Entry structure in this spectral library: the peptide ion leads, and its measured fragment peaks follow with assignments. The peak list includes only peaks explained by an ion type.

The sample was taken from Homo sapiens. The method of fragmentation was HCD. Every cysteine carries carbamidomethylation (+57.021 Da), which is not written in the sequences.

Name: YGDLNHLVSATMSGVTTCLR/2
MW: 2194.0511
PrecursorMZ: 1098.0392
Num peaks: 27
110.071 17 imm(H)
136.076 6 imm(Y)
175.119 17 y1
223.156 10 internal HL-CO
251.151 13 internal HL
252.109 14 internal NH
336.119 22 b3
365.194 17 internal LNH
400.183 9 internal GDLN
563.247 7 b5
650.328 15 y5
672.311 34 a6
683.277 10 b6-NH3
700.305 49 b6
785.395 27 a7
796.362 11 b7-NH3
806.419 10 y7
813.390 45 b7
893.452 18 y8
912.458 23 b8
1024.493 14 y9
1125.540 31 y10
1196.577 27 y11
1283.610 100 y12
1382.678 92 y13
1495.763 48 y14
1632.819 10 y15
Conf.: good